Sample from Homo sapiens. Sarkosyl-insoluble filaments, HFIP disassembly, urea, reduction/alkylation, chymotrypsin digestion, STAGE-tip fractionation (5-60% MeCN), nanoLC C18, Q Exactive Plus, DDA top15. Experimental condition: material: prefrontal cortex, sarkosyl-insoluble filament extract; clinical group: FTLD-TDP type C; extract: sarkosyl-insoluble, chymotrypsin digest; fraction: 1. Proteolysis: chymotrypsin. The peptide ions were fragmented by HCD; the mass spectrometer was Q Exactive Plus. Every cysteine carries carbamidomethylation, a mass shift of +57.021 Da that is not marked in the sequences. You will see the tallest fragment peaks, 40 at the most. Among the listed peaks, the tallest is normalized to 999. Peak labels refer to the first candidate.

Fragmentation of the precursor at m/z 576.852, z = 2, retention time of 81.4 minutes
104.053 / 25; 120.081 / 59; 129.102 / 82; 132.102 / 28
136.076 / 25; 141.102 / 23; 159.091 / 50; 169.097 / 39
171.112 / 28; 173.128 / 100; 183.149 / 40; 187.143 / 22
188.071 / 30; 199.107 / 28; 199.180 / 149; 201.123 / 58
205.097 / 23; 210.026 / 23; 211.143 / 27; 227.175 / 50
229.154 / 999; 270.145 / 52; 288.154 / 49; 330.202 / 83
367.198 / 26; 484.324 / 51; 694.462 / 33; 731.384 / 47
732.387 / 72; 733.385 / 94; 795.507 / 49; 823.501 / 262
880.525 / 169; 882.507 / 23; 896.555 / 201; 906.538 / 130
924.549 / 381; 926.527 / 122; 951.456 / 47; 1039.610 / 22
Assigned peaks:
y1 +L: 132.102
y2 +P: 229.154
y3 +T: 330.202
y8: 926.527
y9 +L: 1039.610
b2 +LL: 227.175
b4 +TR: 484.324
b6 +PL: 694.462
b7 +E: 823.501
b8 +T: 924.549
y2-H2O: 211.143
b8-H2O: 906.538
a2: 199.180
a7: 795.507
a8: 896.555
int. TP-CO: 171.112
int. TP: 199.107
Hits:
  LLTRPLETPL (confident)
Backbone bonds with an ion: 7 of 9; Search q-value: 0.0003; Organism: Homo sapiens